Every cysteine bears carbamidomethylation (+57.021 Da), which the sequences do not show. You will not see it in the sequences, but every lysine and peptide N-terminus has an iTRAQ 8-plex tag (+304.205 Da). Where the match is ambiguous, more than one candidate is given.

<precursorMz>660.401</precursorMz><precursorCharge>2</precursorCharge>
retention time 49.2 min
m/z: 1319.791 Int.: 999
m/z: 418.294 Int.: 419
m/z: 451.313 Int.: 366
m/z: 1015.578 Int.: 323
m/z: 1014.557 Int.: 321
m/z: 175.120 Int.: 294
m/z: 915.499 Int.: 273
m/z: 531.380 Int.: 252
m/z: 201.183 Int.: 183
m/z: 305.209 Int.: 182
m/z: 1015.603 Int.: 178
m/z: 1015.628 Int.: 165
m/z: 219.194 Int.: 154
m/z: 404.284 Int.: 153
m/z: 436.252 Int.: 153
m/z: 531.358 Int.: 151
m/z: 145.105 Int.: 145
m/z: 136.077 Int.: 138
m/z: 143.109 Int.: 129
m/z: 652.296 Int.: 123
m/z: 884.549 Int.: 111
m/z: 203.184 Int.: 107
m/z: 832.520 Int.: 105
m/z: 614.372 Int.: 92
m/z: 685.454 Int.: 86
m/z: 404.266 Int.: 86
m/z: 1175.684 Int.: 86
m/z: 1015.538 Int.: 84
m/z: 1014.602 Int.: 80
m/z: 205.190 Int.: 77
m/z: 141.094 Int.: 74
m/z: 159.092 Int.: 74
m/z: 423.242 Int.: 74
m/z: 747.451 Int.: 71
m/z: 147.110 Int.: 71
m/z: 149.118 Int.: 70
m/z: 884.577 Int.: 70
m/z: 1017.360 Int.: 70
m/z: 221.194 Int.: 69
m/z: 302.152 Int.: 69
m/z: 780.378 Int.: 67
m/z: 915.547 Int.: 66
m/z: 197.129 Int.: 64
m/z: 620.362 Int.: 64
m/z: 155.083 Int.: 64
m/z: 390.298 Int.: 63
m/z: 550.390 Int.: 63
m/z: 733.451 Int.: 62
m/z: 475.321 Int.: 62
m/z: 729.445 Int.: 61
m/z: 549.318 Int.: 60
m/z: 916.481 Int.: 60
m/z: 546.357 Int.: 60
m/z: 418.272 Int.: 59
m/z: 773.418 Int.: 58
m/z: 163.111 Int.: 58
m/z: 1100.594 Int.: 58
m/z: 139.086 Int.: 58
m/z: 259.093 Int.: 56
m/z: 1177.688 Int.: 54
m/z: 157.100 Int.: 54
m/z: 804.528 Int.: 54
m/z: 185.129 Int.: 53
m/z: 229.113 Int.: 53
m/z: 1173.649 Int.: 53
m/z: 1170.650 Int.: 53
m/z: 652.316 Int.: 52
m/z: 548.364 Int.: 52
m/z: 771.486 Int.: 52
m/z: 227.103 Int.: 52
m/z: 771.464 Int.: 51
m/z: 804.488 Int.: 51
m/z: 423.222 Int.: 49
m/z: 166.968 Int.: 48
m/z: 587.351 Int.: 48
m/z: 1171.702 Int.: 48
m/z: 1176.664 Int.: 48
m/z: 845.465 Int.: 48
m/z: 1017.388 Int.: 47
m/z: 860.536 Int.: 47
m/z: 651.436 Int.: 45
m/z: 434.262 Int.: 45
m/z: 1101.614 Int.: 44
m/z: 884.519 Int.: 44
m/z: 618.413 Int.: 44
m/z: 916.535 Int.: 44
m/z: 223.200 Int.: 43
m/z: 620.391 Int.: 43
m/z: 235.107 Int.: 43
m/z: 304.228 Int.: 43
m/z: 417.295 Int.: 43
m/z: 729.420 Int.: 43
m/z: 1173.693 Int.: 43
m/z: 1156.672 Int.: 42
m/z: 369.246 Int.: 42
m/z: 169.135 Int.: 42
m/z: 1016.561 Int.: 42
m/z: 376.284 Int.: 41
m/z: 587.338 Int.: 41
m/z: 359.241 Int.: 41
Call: MLALALLDR [90%]
Formula: C52[13C]7H106N15[15N]O15S | Theoretical neutral mass: 1318.7949 Da | Explained intensity: 21% | Protein match: Nucleoporin 205 (NUP205, A0ABI7WIM5) | Position in protein: 1517-1525 | Precursor neutral mass: 1318.787 Da
Fragment assignments:
- 175.12: y1
- 587.35: y5
- 771.46: y7
- 884.55: y8
- 436.25: b1
- 620.36: b3
- 733.45: b4
- 804.49: b5
- 434.26: y8-NH3++
- 1319.79: p
- 305.21: cleaved tag

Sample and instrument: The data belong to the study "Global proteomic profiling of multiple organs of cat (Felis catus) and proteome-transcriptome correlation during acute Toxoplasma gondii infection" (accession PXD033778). The biological material was derived from Felis catus. Conditions of this sample: time: 7 days post-infection. For digestion, trypsin was used. The mass spectrometer was TripleTOF 5600.